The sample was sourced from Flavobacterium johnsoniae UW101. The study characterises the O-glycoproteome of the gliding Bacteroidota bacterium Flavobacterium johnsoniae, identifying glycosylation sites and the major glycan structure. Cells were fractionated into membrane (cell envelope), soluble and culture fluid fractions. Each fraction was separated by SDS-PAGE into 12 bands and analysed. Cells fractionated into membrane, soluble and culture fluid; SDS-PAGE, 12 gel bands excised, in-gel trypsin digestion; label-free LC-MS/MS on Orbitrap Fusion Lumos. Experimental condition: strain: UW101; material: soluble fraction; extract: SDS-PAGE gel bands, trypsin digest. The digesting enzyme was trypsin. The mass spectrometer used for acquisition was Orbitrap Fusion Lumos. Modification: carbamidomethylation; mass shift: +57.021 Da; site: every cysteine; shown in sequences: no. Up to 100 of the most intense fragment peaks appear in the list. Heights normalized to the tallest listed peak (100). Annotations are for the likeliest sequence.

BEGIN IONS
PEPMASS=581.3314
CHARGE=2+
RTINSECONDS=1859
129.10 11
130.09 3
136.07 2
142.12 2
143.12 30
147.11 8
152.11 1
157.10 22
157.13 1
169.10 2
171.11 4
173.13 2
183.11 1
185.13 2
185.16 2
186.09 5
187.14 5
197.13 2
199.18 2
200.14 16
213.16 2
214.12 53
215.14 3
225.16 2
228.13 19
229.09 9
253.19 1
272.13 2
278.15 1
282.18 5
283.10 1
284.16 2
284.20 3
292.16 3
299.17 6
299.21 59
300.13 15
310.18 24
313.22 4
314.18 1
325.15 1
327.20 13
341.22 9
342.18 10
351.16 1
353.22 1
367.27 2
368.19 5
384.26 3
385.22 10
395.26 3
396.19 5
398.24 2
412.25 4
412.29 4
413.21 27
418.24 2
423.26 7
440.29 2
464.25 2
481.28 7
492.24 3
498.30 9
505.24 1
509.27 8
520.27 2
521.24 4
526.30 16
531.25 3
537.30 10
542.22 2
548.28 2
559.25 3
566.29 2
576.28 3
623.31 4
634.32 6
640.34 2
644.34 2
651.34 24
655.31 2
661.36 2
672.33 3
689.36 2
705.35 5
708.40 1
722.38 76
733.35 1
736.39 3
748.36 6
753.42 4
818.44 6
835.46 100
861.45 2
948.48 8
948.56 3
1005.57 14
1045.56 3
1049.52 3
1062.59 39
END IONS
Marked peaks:
m/z 147.11: y1+ +K
m/z 310.18: y2+ +Y
m/z 423.26: y3+ +I
m/z 537.30: y4+ +N
m/z 651.34: y5+ +N
m/z 722.38: y6+ +A
m/z 835.46: y7+ +L
m/z 418.24: y7++
m/z 1005.57: y9+ +GI
m/z 1062.59: y10+ +G
m/z 157.10: b2+ +VG
m/z 214.12: b3+ +G
m/z 327.20: b4+ +I
m/z 440.29: b5+ +L
m/z 130.09: y1-NH3+
m/z 292.16: y2-H2O+
m/z 520.27: y4-NH3+
m/z 634.32: y5-NH3+
m/z 705.35: y6-NH3+
m/z 818.44: y7-NH3+
m/z 1045.56: y10-NH3+
m/z 129.10: a2+
m/z 299.21: a4+
m/z 412.29: a5+
m/z 143.12: internal GI-CO
m/z 157.13: internal LA-CO
m/z 171.11: internal GI
m/z 185.13: internal LA
m/z 186.09: internal AN
m/z 200.14: internal NI-CO
m/z 228.13: internal NI
m/z 229.09: internal NN
m/z 284.20: internal GIL
m/z 299.17: internal LAN
m/z 300.13: internal ANN
m/z 341.22: internal GGIL
m/z 342.18: internal NNI
m/z 412.25: internal ILAN
m/z 413.21: internal LANN
m/z 505.24: internal NNIY
m/z 136.07: immonium Y
Peptide call: VGGILANNIYK
Confidence: 0.99
Runners-up: nothing close
Elemental formula: C53H88N14O15
Mass error: -6.1 ppm
Explained intensity: 78%
Bonds covered: 10 of 10
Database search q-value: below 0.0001
Protein: GDP-L-fucose synthase (fcl, A5FN44)
Position in protein: 67-77
Protein's organism: Flavobacterium johnsoniae